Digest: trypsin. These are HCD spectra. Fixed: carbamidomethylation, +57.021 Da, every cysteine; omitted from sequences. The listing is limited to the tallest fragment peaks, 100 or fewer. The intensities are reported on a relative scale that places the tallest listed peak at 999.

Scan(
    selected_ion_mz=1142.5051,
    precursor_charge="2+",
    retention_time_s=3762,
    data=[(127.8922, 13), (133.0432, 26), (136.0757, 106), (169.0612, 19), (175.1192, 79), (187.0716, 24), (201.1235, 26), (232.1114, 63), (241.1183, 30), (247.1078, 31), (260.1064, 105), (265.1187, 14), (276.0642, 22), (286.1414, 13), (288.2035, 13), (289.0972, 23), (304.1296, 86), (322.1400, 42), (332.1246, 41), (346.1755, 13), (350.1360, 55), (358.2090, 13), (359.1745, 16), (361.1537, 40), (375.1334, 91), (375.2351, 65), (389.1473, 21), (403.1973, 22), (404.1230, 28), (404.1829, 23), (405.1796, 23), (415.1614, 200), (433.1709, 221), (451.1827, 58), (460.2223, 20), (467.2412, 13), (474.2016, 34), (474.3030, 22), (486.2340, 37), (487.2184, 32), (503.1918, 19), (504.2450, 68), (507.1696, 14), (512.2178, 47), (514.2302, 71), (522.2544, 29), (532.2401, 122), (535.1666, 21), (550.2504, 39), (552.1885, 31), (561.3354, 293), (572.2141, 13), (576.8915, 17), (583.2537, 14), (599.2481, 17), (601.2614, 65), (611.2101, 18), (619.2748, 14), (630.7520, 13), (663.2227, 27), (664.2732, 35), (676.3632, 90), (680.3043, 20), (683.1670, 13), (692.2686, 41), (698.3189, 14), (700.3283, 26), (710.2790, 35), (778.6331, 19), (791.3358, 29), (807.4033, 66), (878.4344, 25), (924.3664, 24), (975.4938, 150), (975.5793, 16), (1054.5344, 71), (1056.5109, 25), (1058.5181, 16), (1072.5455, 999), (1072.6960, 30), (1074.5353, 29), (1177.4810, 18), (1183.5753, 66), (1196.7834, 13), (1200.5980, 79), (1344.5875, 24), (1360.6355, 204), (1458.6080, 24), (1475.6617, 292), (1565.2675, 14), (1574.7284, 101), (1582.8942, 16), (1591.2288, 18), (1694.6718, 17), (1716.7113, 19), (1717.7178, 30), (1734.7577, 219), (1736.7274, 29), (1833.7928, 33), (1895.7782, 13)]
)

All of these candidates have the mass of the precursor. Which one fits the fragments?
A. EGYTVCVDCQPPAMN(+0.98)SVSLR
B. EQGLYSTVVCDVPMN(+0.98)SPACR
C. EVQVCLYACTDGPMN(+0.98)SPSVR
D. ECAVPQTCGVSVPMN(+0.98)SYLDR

A, EGYTVCVDCQPPAMN(+0.98)SVSLR. For the b and y ions, the match counts are 20 for A, 2 for B, 1 for C and 1 for D.

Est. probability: 0.99
Annotation: 175.12 (y1), 288.20 (y2), 375.24 (y3), 474.30 (y4), 561.34 (y5), 676.36 (y6), 807.40 (y7), 878.43 (y8), 975.49 (y9), 1072.55 (y10), 1200.60 (y11), 1360.64 (y12), 1475.66 (y13), 1574.73 (y14), 1734.76 (y15), 187.07 (b2), 350.14 (b3), 451.18 (b4), 550.25 (b5), 710.28 (b6), 358.21 (y3-NH3), 1054.53 (y10-H2O), 1183.58 (y11-NH3), 169.06 (b2-H2O), 332.12 (b3-H2O), 433.17 (b4-H2O), 532.24 (b5-H2O), 692.27 (b6-H2O), 791.34 (b7-H2O), 322.14 (a3), 522.25 (a5), 201.12 (internal TV), 232.11 (internal VC-CO), 247.11 (internal YT-H2O), 260.11 (internal VC), 265.12 (internal YT), 276.06 (internal DC), 289.10 (internal CQ), 359.17 (internal VCV), 361.15 (internal TVC), 375.13 (internal CVD), 404.12 (internal DCQ), 415.16 (internal PAMN(+0.98)), 460.22 (internal TVCV), 474.20 (internal VCVD), 503.19 (internal VDCQ), 512.22 (internal PPAMN(+0.98)), 535.17 (internal CVDC), 599.25 (internal PPAMN(+0.98)S), 601.26 (internal PAMN(+0.98)SV), 133.04 (C(cam) immonium), 136.08 (Y immonium)